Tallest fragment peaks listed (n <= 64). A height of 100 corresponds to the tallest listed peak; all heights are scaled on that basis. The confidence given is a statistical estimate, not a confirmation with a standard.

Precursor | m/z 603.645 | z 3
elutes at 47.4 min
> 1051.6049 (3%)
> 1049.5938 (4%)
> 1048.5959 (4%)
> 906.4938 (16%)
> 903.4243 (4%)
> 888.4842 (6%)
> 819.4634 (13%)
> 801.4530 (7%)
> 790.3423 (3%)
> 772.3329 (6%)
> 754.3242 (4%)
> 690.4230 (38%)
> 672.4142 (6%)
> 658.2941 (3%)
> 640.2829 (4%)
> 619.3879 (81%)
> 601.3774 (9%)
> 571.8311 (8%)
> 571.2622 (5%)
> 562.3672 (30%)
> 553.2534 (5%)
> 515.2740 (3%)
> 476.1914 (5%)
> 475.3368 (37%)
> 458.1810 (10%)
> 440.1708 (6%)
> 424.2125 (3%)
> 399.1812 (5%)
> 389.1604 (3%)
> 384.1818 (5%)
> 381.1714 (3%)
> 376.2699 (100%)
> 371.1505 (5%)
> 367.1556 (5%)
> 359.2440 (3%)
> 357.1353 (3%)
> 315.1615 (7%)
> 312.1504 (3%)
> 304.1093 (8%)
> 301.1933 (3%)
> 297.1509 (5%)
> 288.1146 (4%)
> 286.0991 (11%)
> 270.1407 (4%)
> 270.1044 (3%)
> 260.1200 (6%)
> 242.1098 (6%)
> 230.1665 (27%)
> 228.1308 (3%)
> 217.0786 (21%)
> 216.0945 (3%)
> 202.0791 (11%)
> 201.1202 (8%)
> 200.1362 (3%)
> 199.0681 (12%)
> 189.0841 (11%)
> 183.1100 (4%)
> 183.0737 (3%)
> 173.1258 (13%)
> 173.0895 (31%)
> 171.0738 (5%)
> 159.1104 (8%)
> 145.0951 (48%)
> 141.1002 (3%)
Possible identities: {"TASESISNLSEAGSVK[+229.1629]": 0.99}
Theoretical neutral mass: 1807.9366 Da; Matched intensity: 88%; From protein: CAP-Gly domain-containing linker protein 1 (Clip1, Q922J3); Protein positions: 190-205; Precursor neutral mass: 1807.913 Da; Order taken from the database: T1-A2, I6-N8
Peak labels:
y1 376.2699
y2 475.3368
y3 562.3672
y4 619.3879
y5 690.4230
y6 819.4634
y7 906.4938
b2 173.0895
b3 260.1200
b4 389.1604
b5 476.1914
b8 790.3423
b9 903.4243
y1-NH3 359.2440
y4-H2O 601.3774
y4-H2O²⁺ 301.1933
y5-H2O 672.4142
y6-H2O 801.4530
y7-H2O 888.4842
b3-H2O 242.1098
b4-H2O 371.1505
b5-H2O 458.1810
b6-H2O 571.2622
b7-H2O 658.2941
b8-H2O 772.3329
a2 145.0951
internal SI-CO 173.1258
internal SI-H2O 183.1100
internal SE-CO 189.0841
internal SE-H2O 199.0681
internal NL-CO 200.1362
internal SI 201.1202
internal SN 202.0791
internal AGS 216.0945
internal SE 217.0786
internal NL 228.1308
internal ASE-H2O 270.1044
internal SES-H2O 286.0991
internal ASE 288.1146
internal ISN-H2O 297.1509
internal SES 304.1093
internal ISN 315.1615
intact tag 230.1665

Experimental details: The sample derives from Mus musculus. Experimental condition: run type: fraction series; material: striatum; mixed conditions: vehicle + L-dopa and sitagliptin + L-dopa; fraction: fraction 01. Digestion: trypsin. Mass spectrometer: Orbitrap Exploris 240. Fragmentation method: HCD.